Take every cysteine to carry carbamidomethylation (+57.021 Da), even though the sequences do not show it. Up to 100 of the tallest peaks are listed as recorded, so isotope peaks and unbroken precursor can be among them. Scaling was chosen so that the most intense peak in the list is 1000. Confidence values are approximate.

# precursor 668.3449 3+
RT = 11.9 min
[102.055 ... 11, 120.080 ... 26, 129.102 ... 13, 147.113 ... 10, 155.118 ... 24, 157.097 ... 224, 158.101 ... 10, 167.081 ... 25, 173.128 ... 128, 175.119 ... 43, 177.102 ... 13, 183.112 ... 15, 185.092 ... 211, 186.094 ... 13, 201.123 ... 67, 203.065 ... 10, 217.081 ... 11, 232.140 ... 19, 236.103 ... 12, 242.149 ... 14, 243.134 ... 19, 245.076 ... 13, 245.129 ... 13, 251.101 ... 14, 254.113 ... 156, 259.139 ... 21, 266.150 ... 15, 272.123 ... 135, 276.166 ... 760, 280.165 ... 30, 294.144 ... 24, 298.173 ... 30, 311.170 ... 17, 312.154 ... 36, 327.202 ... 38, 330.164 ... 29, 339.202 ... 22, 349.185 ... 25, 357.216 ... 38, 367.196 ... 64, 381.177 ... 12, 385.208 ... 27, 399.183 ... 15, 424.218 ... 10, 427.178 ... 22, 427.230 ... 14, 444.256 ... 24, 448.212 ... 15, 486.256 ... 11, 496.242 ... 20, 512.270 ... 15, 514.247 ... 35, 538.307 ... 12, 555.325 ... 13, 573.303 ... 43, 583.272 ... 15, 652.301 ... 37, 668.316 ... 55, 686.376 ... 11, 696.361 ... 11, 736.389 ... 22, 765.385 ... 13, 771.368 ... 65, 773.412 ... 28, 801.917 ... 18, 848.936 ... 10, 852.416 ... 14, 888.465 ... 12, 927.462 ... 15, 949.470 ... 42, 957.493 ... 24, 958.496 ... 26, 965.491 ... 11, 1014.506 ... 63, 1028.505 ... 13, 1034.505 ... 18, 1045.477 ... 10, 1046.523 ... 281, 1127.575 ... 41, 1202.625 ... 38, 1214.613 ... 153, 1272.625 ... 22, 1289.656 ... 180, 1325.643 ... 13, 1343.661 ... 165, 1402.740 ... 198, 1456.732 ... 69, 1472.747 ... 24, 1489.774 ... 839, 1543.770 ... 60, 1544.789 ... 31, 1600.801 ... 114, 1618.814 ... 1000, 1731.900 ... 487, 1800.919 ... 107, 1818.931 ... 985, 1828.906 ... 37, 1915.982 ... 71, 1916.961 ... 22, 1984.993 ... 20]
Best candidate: SPSLESLSRPPSLGFGDTR [firm, 99%]
Molecular formula: C86H139N25O30 | Calculated monoisotopic mass: 2002.0120 Da | Mass error: +0.5 ppm | Explained intensity: 83% | Measured neutral mass: 2002.013 Da | Stretches of unproven order: G14-F15, G16-D17
Marked peaks:
  102.06 Imm-E
  120.08 Imm-F
  157.10 a2
  158.10 a2 isotope
  167.08 b2-H2O
  173.13 int SL-CO
  175.12 y1
  183.11 int SL-H2O
  185.09 b2
  186.09 b2 isotope
  201.12 int SL
  217.08 int ES
  243.13 int LE
  254.11 b3-H2O
  259.14 y2-NH3
  272.12 b3
  276.17 y2
  280.17 int PSL-H2O
  298.17 int PSL
  312.15 int SLE-H2O
  330.16 int SLE
  367.20 b4-H2O
  385.21 b4
  444.26 int SLSR
  448.21 y4
  486.26 a5
  496.24 b5-H2O
  514.25 b5
  583.27 b6-H2O
  652.30 y6
  696.36 b7-H2O
  736.39 y14-H2O^2
  765.39 y7
  852.42 y8
  949.47 y9
  957.49 b9
  958.50 y18^2
  1028.51 y10-H2O
  1046.52 y10
  1202.63 y11
  1272.63 y12-NH3
  1289.66 y12
  1402.74 y13
  1472.75 y14-NH3
  1489.77 y14
  1600.80 y15-H2O
  1618.81 y15
  1731.90 y16
  1800.92 y17-H2O
  1818.93 y17
  1828.91 b18
  1915.98 y18

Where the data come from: Proteins were digested with trypsin. Data acquired on Orbitrap Fusion Lumos.